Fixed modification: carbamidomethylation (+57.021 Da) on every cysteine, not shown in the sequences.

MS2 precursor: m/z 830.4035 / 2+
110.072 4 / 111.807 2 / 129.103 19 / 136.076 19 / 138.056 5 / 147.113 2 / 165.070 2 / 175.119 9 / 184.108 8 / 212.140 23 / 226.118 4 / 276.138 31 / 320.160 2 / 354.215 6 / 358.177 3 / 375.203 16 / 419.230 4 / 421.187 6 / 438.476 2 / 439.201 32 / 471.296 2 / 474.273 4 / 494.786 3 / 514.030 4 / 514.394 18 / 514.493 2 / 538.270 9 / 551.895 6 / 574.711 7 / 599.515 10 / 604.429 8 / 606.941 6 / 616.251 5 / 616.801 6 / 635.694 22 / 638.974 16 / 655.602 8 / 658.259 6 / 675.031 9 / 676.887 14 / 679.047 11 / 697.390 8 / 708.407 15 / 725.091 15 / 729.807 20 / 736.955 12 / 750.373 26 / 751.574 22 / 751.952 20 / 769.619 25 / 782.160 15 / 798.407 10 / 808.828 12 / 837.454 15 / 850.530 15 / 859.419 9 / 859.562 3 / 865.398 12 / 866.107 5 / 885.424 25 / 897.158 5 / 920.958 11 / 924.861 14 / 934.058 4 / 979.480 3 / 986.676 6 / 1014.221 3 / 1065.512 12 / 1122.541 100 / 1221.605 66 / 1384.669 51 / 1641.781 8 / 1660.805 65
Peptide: M[+15.9949]KYVGSIDQGTTSTR
Confidence: 0.99
Elemental formula: C68H114N20O26S
Mass error: -0.6 ppm
Backbone bonds with an ion: 7 of 14
Species: Trypanosoma brucei
Neutral mass: 1658.792 Da
Order not fixed by the main ion series: M1-K2, S6-I7, Q9-T14
Annotation: 136.076 imm. Y; 175.119 y1; 212.140 b2-CH4SO; 276.138 b2; 320.160 int(YVG); 375.203 b3-CH4SO; 421.187 b3-H2O; 439.201 b3; 474.273 b4-CH4SO; 538.270 b4; 750.373 y7; 798.407 precursor-CH4SO(2+); 865.398 y8; 1065.512 y10; 1122.541 y11; 1221.605 y12

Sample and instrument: Sample origin: Trypanosoma brucei. The study asks which proteins lie close to the flagellar tip protein CARP3, which is needed for social motility and tsetse fly salivary gland colonization in Trypanosoma brucei. Proteolytic enzyme: trypsin. The mass spectrometer was Q Exactive. Note that fragments of known charge are reported as if singly charged.